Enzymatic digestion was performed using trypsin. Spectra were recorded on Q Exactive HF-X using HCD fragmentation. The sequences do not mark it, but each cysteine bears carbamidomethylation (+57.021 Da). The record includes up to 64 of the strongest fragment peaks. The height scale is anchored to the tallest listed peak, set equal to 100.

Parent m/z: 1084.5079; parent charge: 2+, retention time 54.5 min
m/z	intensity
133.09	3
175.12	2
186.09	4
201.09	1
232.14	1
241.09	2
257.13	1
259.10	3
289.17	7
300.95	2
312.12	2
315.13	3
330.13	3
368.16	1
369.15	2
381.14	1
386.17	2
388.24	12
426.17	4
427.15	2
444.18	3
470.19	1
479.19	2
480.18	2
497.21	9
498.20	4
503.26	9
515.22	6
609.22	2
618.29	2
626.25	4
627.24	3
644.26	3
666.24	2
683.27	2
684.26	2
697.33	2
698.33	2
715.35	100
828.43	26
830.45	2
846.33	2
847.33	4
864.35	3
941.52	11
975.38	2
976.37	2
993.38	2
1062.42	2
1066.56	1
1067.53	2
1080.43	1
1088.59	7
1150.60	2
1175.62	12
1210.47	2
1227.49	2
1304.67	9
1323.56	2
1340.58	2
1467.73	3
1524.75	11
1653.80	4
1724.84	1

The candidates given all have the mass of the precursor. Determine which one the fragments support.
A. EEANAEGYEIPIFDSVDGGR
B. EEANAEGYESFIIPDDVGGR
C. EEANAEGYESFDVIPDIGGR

B, namely EEANAEGYESFIIPDDVGGR.

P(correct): 99%
Peak annotations: 175.12 = y1+; 232.14 = y2+; 289.17 = y3+; 388.24 = y4+; 503.26 = y5+; 618.29 = y6+; 715.35 = y7+; 828.43 = y8+; 941.52 = y9+; 1088.59 = y10+; 1175.62 = y11+; 1304.67 = y12+; 1467.73 = y13+; 1524.75 = y14+; 1653.80 = y15+; 1724.84 = y16+; 259.10 = b2+; 330.13 = b3+; 444.18 = b4+; 515.22 = b5+; 644.26 = b6+; 864.35 = b8+; 1080.43 = b10+; 1227.49 = b11+; 1340.58 = b12+; 697.33 = y7-H2O+; 698.33 = y7-NH3+; 241.09 = b2-H2O+; 312.12 = b3-H2O+; 426.17 = b4-H2O+; 427.15 = b4-NH3+; 497.21 = b5-H2O+; 626.25 = b6-H2O+; 627.24 = b6-NH3+; 683.27 = b7-H2O+; 684.26 = b7-NH3+; 846.33 = b8-H2O+; 847.33 = b8-NH3+; 975.38 = b9-H2O+; 976.37 = b9-NH3+; 1062.42 = b10-H2O+; 1210.47 = b11-NH3+; 1323.56 = b12-NH3+; 186.09 = internal AN; 201.09 = internal EA; 257.13 = internal ANA; 315.13 = internal EAN; 386.17 = internal EANA